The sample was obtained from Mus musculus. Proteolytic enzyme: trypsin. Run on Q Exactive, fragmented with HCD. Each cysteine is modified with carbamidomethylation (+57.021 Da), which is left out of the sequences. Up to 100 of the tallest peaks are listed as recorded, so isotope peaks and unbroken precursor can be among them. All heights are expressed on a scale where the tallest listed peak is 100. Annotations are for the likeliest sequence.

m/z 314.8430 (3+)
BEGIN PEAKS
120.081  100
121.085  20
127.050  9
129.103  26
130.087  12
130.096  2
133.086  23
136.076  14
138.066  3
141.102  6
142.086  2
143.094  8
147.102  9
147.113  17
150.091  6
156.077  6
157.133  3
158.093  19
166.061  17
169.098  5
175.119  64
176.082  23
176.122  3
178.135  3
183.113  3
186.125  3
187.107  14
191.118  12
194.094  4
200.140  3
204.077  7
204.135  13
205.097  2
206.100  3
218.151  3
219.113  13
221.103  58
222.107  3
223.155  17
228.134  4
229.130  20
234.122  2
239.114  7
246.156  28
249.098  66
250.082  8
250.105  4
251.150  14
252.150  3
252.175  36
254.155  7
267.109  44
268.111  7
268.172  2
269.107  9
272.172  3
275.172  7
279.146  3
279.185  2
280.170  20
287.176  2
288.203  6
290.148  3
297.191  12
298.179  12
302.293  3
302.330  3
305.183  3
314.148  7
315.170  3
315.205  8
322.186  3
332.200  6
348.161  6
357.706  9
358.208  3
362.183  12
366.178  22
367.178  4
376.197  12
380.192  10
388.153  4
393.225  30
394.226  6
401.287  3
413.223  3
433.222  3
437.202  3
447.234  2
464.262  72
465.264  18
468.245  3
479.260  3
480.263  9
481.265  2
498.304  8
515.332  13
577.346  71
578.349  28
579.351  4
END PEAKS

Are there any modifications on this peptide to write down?
Negative.

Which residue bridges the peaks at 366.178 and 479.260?
gap=113.082; residue=leucine or isoleucine (L/I); residue mass=113.084

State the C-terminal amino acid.
The residue is arginine (R).

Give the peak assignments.
175.119 is y1+ +R; 246.156 is y2+ +A; 393.225 is y3+ +F; 464.262 is y4+ +A; 577.346 is y5+ +L; 357.706 is y6++ +H; 366.178 is b3+ +VEH; 479.260 is b4+ +L; 158.093 is y1-NH3+; 229.130 is y2-NH3+; 376.197 is y3-NH3+; 447.234 is y4-NH3+; 413.223 is y7-H2O++; 290.148 is AFA internal; 322.186 is HLA internal; 332.200 is LAF internal; 362.183 is EHL-H2O internal; 380.192 is EHL internal; 120.081 is Imm-F; 121.085 is Imm-F isotope; 176.122 is y1+ isotope; 358.208 is y6++ isotope; 367.178 is b3+ isotope; 394.226 is y3+ isotope; 465.264 is y4+ isotope; 578.349 is y5+ isotope; 579.351 is y5+ 2nd isotope

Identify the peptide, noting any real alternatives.
1. VEHLAFAR (99%)

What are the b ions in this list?
b3 and b4.

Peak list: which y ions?
y1, y2, y3, y4, y5 and y6.

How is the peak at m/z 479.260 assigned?
At m/z 479.260: b4+, corresponding to the first 4 residues (VEHL), charge 1+.